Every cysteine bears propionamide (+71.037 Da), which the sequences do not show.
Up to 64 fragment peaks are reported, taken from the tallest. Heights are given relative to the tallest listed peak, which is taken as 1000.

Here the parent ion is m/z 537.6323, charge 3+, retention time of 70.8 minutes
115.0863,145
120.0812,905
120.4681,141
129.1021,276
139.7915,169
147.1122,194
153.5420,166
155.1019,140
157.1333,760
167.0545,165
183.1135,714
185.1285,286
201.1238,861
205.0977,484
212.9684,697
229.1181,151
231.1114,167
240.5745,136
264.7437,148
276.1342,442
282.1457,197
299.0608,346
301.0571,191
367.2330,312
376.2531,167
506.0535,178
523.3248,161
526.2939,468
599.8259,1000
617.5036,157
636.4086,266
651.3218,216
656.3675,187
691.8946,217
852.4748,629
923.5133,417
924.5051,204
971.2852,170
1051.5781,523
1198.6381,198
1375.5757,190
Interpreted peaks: imm(F) = 120.0812 | y1-H2O = 129.1021 | y1 = 147.1122 | int. AI-CO = 157.1333 | int. AI = 185.1285 | a2 = 201.1238 | int. FG = 205.0977 | b2 = 229.1181 | int. FGA = 276.1342 | b3-H2O = 282.1457 | y3 = 376.2531 | y4 = 523.3248 | y10++ = 526.2939 | y11++ = 599.8259 | y5 = 636.4086 | y12++ = 656.3675 | y13++ = 691.8946 | y7 = 852.4748 | y8 = 923.5133 | y10 = 1051.5781 | y11 = 1198.6381
Candidate: EVAIFGAASELFTKK
Probability correct: 99%
Alternatives: nothing close
Monoisotopic mass: 1609.8716 Da
Precursor error: +2.2 ppm
Matched intensity: 65%
From protein: Hydroxymethylglutaryl-CoA lyase, mitochondrial (HMGCL, Q29448)
Neutral mass: 1609.875 Da
Residues whose order the peaks leave open: E1-V2, G6-A7, S9-E10, T13-K14

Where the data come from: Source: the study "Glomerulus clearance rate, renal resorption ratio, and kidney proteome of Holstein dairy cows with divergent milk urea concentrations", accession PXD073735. In terms of species, the sample is from Bos taurus. Recorded for this sample: strain: German Holstein; material: kidney cortex and medulla; medium: total mixed ration, 15% crude protein. Digested with trypsin. MS used: Q Exactive HF.